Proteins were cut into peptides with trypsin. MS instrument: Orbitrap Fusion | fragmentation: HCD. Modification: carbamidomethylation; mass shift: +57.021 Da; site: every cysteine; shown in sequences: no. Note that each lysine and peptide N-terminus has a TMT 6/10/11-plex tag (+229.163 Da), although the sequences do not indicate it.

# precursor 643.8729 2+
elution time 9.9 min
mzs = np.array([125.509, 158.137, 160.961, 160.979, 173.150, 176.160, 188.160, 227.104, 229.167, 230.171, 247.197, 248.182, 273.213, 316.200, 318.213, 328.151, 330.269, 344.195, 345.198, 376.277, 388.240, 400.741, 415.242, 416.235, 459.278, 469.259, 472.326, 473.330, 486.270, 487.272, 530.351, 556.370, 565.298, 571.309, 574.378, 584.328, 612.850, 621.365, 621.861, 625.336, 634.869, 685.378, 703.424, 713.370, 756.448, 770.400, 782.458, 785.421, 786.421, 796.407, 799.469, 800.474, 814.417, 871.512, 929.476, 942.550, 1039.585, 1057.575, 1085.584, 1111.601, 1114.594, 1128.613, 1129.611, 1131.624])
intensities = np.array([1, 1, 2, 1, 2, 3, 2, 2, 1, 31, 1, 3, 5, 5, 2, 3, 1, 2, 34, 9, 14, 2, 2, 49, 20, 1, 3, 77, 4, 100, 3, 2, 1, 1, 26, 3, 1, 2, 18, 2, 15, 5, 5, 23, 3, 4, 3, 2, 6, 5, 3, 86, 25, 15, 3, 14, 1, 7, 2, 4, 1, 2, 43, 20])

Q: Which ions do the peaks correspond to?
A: y1+ +K (376.28), y2+ +P (473.33), y3+ +T (574.38), y4+ +E (703.42), y5+ +P (800.47), y5++ (400.74), y6+ +A (871.51), y7+ +A (942.55), b1+ +D (345.20), b2+ +A (416.24), b3+ +A (487.27), b4+ +P (584.33), b5+ +E (713.37), b6+ +T (814.42), y3-H2O+ (556.37), y5-H2O+ (782.46), b3-H2O+ (469.26), b6-H2O+ (796.41), a2+ (388.24), a3+ (459.28), a5+ (685.38), a6+ (786.42), prec-H2O++ (634.87), int PE (227.10), int PET (328.15), whole tag (230.17)

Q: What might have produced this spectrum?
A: DAAPETPK, confident

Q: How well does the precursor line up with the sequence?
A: Error +2.2 ppm vs. calculated m/z 643.8715.

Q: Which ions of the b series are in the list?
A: b1, b2, b3, b4, b5 and b6.